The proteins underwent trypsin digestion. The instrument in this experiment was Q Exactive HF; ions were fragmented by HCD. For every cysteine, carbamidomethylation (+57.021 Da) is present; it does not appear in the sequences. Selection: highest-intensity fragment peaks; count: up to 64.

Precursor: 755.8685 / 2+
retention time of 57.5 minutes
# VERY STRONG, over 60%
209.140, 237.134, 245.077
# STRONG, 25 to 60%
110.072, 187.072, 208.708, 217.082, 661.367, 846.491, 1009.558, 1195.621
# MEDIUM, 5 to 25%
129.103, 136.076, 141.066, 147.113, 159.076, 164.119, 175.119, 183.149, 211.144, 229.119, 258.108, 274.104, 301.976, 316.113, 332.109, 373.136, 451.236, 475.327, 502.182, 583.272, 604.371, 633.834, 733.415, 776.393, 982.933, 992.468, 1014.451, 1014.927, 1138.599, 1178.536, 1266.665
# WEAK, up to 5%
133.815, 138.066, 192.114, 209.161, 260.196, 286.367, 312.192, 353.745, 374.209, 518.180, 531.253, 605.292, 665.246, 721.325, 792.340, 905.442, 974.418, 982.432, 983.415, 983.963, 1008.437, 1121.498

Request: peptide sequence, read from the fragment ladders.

The uncharged mass of the precursor at m/z 755.8685 (2+) is 1509.722 Da.

Reading from the C-terminal end, the y series starts at water plus a proton (19.018):
y1 147.113: +128.095 = K
y2 260.196: +113.083 = L/I
y4 475.327: +215.131 = maybe K + S; order not shown
y5 604.371: +129.044 = E
y6 733.415: +129.044 = E
y7 846.491: +113.076 = L/I
y8 1009.558: +163.067 = Y
y9 1138.599: +129.041 = E
y10 1195.621: +57.022 = G
y11 1266.665: +71.044 = A
Step from the final y ion to the whole peptide (MH+): 244.06 = maybe D + E; order not shown

From the N-terminus, the b series, with one proton (1.007) as its origin:
b2 245.077: +244.070 = maybe D + E, or M(+15.99) + P; order not shown
b3 316.113: +71.036 = A
b4 373.136: +57.023 = G
b5 502.182: +129.046 = E
b6 665.246: +163.064 = Y

What the steps support is {244.070}AGEYLEE{215.131}LK; they leave the rest open. Read L as L or I.

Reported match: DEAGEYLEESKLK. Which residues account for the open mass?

The gap of 244.070 is DE, calculated 244.070.
The gap of 215.131 is SK, calculated 215.127.
Calculated mass 1509.720 Da; observed 1509.722 Da.

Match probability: 0.99
Fragment assignments:
- 129.10: y1-H2O
- 136.08: imm(Y)
- 147.11: y1
- 217.08: a2
- 245.08: b2
- 258.11: int(EAG)
- 260.20: y2
- 316.11: b3
- 373.14: b4
- 475.33: y4
- 502.18: b5
- 604.37: y5
- 633.83: y11²⁺
- 665.25: b6
- 733.42: y6
- 846.49: y7
- 1009.56: y8
- 1138.60: y9
- 1195.62: y10
- 1266.67: y11